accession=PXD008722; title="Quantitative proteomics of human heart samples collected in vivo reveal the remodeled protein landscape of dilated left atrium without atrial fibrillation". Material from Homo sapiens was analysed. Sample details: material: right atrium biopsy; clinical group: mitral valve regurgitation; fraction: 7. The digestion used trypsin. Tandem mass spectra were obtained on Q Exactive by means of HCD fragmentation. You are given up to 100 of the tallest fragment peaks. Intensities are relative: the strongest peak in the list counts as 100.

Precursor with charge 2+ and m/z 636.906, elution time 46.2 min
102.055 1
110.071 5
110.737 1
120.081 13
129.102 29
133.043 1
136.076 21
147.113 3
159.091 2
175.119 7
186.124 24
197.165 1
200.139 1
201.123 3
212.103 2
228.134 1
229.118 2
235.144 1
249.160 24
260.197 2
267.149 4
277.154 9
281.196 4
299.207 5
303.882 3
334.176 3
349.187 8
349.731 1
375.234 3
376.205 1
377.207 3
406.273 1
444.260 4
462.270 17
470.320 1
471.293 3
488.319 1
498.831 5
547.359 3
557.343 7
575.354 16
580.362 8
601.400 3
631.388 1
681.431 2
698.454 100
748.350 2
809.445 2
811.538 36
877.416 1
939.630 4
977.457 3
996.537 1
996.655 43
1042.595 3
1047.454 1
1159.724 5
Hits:
1. IYGKLPLISLR (99%)
PTMs: none
Chemical formula: C61H105N15O14
Calculated mass: 1271.7965 Da
Cleavages seen: 9 of 10
Protein match: Intermembrane lipid transfer protein VPS13A (VPS13A, Q96RL7)
Residues: 766-776
Species: Homo sapiens
Order not fixed by the main ion series: S9-L10
Annotated peaks: 136.076 [imm. Y] | 175.119 [y1] | 186.124 [internal-GK] | 201.123 [internal-IS] | 249.160 [a2] | 277.154 [b2] | 299.207 [internal-GKL] | 334.176 [b3] | 349.187 [internal-YGK] | 349.731 [y6^2] | 375.234 [y3] | 406.273 [y7^2] | 444.260 [b4-H2O] | 462.270 [b4] | 470.320 [y8^2] | 471.293 [y4-NH3] | 488.319 [y4] | 498.831 [y9^2] | 547.359 [a5] | 557.343 [b5-H2O] | 575.354 [b5] | 580.362 [y10^2] | 601.400 [y5] | 681.431 [y6-NH3] | 698.454 [y6] | 811.538 [y7] | 939.630 [y8] | 996.655 [y9] | 1159.724 [y10]